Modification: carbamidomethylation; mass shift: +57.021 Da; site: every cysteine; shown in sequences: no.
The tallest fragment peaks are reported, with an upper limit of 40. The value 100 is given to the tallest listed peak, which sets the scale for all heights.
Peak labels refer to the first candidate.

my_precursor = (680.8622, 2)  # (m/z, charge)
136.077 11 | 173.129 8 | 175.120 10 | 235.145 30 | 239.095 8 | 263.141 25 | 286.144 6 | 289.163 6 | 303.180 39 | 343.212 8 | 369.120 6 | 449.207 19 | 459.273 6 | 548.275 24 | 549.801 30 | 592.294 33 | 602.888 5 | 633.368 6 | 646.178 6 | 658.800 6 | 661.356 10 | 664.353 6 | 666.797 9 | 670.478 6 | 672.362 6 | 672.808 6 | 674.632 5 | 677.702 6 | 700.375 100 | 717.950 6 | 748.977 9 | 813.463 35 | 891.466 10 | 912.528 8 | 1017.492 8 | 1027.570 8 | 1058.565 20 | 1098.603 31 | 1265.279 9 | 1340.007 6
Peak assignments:
y1 175.12
y2 303.18
y6 700.38
y7 813.46
y8 912.53
y9 1027.57
y10 1098.60
y10²⁺ 549.80
b2 263.14
b4 449.21
b5 548.28
b6 661.36
b10 1058.57
a2 235.15
a6 633.37
prec-NH3²⁺ 672.36
VAD internal 286.14
imm. Y 136.08
Match: YVADVLPGKN(deam)QR
Confidence: good, 90%
Other possibilities: none found
Formula: C60H97N17O19; Theoretical neutral mass: 1359.7147 Da; Protein match: B box and SPRY domain-containing protein (BSPRY, Q5W0U4); Residues: 87-98; Taxon: Homo sapiens

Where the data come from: organism=Homo sapiens. Protease for the digest: trypsin. Peptide fragmentation: HCD.